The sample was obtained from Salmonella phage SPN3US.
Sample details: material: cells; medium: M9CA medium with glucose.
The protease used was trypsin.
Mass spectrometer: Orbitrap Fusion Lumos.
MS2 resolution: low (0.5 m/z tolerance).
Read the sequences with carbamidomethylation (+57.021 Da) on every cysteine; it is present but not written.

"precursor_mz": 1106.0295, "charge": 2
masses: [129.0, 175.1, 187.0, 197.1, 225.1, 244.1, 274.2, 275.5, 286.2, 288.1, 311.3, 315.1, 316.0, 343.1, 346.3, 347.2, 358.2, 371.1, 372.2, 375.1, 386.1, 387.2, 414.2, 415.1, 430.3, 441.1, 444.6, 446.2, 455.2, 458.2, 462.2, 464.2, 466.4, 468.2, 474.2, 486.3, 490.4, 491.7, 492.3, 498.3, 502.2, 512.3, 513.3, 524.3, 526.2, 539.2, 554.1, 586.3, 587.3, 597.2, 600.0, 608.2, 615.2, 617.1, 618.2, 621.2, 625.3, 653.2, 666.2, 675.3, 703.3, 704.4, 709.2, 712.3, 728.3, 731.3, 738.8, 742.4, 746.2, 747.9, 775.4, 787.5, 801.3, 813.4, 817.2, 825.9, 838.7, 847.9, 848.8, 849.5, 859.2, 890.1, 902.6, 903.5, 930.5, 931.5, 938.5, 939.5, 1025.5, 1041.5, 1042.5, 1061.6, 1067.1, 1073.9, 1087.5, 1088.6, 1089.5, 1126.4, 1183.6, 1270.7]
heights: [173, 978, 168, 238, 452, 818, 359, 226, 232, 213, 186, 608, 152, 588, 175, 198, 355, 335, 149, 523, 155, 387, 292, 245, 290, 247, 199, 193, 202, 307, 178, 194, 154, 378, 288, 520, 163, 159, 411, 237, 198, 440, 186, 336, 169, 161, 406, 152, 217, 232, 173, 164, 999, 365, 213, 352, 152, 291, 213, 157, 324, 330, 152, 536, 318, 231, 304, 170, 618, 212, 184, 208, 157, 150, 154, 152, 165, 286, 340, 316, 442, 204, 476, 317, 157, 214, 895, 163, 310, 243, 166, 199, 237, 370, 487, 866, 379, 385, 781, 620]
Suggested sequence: AGDVAM[+15.9949]GVSHSGTSPETVHSLR (0.99)
Modifications: oxidation on M6 | Molecular formula: C90H147N29O34S | Intensity explained: 30% | Bond coverage: 18 of 21 | Residues the ladder does not order: A1-G2, P15-E16, T17-V18
Assignments:
- 129.0: b2
- 175.1: y1
- 244.1: b3
- 288.1: y2
- 315.1: a4
- 343.1: b4
- 375.1: y3
- 414.2: b5
- 512.3: y4
- 513.3: y4 isotope
- 618.2: b7
- 704.4: y13 2+
- 712.3: y6
- 747.9: y14 2+
- 825.9: y16 2+
- 938.5: y8
- 939.5: y8 isotope
- 1025.5: y9
- 1126.4: y10
- 1183.6: y11
- 1270.7: y12